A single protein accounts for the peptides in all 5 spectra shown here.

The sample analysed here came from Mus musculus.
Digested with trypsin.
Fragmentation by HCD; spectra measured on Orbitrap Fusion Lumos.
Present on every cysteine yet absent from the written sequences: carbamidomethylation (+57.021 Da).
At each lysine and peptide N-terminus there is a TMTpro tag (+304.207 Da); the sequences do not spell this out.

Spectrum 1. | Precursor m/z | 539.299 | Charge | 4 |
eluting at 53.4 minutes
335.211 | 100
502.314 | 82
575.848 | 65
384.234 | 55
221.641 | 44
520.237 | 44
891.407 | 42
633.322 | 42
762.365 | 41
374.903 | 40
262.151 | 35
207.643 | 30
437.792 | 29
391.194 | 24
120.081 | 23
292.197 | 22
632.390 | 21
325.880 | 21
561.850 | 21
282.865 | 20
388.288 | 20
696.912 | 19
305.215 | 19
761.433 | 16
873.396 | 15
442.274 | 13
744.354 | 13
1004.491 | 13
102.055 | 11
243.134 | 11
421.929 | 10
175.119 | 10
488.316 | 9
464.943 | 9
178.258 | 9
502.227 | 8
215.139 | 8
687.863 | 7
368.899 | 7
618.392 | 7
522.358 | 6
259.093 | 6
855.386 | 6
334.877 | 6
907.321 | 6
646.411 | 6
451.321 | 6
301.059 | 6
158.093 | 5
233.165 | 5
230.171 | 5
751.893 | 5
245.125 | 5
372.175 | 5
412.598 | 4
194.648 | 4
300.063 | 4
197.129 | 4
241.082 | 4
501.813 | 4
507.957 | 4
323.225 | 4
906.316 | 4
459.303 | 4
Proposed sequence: HKEFLEELEESR
Est. probability: 0.99
Ions assigned:
102.055  E immonium
120.081  F immonium
158.093  y1-NH3
175.119  y1
215.139  int LE-CO
221.641  b1^2+
241.082  int EE-H2O
243.134  int LE
245.125  y2-NH3
259.093  int EE
262.151  y2
292.197  b2^3+
305.215  intact tag
335.211  b3^3+
372.175  int LEE
384.234  b4^3+
391.194  y3
421.929  b5^3+
437.792  b2^2+
442.274  b1
464.943  b6^3+
502.227  y4-H2O
502.314  b3^2+
507.957  b7^3+
520.237  y4
575.848  b4^2+
632.390  b5^2+
633.322  y5
696.912  b6^2+
744.354  y6-H2O
761.433  b7^2+
762.365  y6
873.396  y7-H2O
891.407  y7
1004.491  y8

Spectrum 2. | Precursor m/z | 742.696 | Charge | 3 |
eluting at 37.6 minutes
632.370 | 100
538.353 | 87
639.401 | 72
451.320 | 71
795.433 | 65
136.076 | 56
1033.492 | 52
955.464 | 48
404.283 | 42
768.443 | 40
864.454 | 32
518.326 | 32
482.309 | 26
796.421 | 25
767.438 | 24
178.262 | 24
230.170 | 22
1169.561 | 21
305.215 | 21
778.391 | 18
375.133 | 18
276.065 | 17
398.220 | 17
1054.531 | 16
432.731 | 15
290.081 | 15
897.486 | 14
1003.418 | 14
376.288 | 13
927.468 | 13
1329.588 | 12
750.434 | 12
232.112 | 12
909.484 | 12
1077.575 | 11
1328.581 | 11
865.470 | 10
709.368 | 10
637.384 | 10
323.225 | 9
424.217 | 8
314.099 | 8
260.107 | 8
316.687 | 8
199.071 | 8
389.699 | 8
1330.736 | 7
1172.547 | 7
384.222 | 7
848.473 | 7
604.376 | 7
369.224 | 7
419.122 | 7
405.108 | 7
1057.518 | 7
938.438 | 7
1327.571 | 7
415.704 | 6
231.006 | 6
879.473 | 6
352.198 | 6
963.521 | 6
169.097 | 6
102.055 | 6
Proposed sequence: VNNYCVDCEETSK
Est. probability: 0.99
Ions assigned:
102.055  E immonium
136.076  Y immonium
232.112  int CV-CO
260.107  int CV
276.065  int DC
290.081  int CE
305.215  intact tag
375.133  int CVD
376.288  a1
404.283  b1
405.108  int DCE
419.122  int CEE
451.320  y1
518.326  b2
538.353  y2
604.376  a3
632.370  b3
639.401  y3
750.434  y4-H2O
767.438  a4
768.443  y4
795.433  b4
879.473  y5-H2O
897.486  y5
927.468  a5
938.438  b5-NH3
955.464  b5
1054.531  b6
1057.518  y6
1169.561  b7
1172.547  y7
1329.588  b8

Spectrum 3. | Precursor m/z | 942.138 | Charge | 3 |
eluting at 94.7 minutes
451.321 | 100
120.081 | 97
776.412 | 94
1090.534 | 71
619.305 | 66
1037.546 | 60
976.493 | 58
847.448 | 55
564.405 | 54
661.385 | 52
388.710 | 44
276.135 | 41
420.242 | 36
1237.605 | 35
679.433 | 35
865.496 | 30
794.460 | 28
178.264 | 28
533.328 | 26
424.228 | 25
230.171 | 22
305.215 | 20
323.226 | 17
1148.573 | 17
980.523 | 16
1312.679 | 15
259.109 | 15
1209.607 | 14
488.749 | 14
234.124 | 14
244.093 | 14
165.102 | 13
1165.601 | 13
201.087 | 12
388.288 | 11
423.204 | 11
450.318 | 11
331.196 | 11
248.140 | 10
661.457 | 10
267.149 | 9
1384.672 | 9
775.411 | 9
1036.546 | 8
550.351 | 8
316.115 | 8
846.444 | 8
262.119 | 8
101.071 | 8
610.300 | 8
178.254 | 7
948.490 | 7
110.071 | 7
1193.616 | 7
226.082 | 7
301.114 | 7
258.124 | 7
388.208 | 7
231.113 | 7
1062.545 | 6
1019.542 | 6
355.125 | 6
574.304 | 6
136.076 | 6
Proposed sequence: DLQDAENFFQFQGDADDLK
Est. probability: 0.99
Ions assigned:
101.071  Q immonium
120.081  F immonium
201.087  int AE
234.124  int NF-CO
244.093  int QD
248.140  int FQ-CO
262.119  int NF
276.135  int FQ
301.114  int QGD
305.215  intact tag
316.115  int DAE
420.242  b1
423.204  int FFQ
451.321  y1
533.328  b2
564.405  y2
574.304  y8-H2O^2+
661.385  b3
679.433  y3
776.412  b4
794.460  y4
847.448  b5
865.496  y5
976.493  b6
980.523  y6
1019.542  y7-H2O
1037.546  y7
1062.545  a7
1090.534  b7
1148.573  y8-NH3
1165.601  y8
1209.607  a8
1237.605  b8
1312.679  y9
1384.672  b9

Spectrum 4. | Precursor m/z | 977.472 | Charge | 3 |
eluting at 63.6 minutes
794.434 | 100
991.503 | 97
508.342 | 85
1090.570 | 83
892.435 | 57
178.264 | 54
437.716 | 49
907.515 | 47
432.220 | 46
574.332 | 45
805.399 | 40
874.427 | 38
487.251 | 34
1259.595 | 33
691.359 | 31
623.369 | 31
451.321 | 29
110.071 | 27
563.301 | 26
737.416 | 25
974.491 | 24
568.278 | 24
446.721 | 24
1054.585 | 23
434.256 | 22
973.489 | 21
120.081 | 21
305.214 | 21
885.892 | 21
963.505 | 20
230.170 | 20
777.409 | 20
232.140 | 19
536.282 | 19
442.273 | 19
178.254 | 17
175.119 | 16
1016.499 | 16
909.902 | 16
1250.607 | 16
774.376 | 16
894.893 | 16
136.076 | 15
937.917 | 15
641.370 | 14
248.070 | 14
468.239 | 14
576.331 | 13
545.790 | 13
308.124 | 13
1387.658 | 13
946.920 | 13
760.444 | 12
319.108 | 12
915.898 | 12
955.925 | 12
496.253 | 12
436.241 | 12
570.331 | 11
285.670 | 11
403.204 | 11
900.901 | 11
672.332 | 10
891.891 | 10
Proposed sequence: HQAFM[Oxidation]AELASHQGWLENIDAEGR
Est. probability: 0.90
Ions assigned:
110.071  H immonium
120.081  F immonium
175.119  y1
232.140  y2
285.670  b2^2+
305.214  intact tag
432.220  y4
442.273  b1
468.239  b5^2+
568.278  b7^2+
570.331  b2
641.370  b3
774.376  y7
1016.499  y9
1259.595  y11
1387.658  y12
Further peaks fit a co-eluting peptide: EEQNSVVCSCASGYFLGNDGK [z=3] - y1 451.321, y2 508.342, b2 563.301, y3 623.369, b3 691.359, y4 737.416, y5 794.434, b4 805.399, b5 892.435, y6 907.515, b6 991.503, y7 1054.585, b7 1090.570, b8 1250.607

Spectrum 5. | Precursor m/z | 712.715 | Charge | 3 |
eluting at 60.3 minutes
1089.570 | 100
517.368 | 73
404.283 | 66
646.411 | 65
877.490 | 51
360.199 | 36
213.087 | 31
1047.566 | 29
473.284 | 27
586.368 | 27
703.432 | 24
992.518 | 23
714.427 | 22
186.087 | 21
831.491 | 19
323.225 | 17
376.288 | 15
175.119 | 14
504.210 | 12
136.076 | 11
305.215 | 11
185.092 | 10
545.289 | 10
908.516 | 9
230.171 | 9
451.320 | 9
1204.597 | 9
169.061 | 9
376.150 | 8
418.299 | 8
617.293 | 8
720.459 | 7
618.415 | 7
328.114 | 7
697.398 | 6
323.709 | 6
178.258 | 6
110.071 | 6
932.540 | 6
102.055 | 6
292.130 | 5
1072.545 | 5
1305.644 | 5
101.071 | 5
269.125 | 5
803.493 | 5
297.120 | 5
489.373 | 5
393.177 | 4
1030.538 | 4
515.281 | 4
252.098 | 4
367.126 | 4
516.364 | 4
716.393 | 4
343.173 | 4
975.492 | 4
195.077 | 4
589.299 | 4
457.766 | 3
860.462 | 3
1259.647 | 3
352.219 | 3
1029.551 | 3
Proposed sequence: VIEGQTDPDYQLLGQR
Est. probability: 0.99
Ions assigned:
101.071  Q immonium
102.055  E immonium
136.076  Y immonium
175.119  y1
185.092  int DP-CO
186.087  int GQ
213.087  int DP
292.130  int YQ
305.215  intact tag
328.114  int DPD
343.173  y3-NH3
360.199  y3
376.150  int PDY
376.288  a1
404.283  b1
473.284  y4
489.373  a2
504.210  int PDYQ
517.368  b2
545.289  y9^2+
586.368  y5
617.293  int PDYQL
618.415  a3
646.411  b3
697.398  y6-NH3
703.432  b4
714.427  y6
803.493  a5
831.491  b5
860.462  y7-NH3
877.490  y7
932.540  b6
975.492  y8-NH3
992.518  y8
1029.551  b7-H2O
1030.538  b7-NH3
1047.566  b7
1072.545  y9-NH3
1089.570  y9
1204.597  y10
1259.647  b9
1305.644  y11

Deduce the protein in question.
Spectrin beta chain, erythrocytic (Sptb, P15508).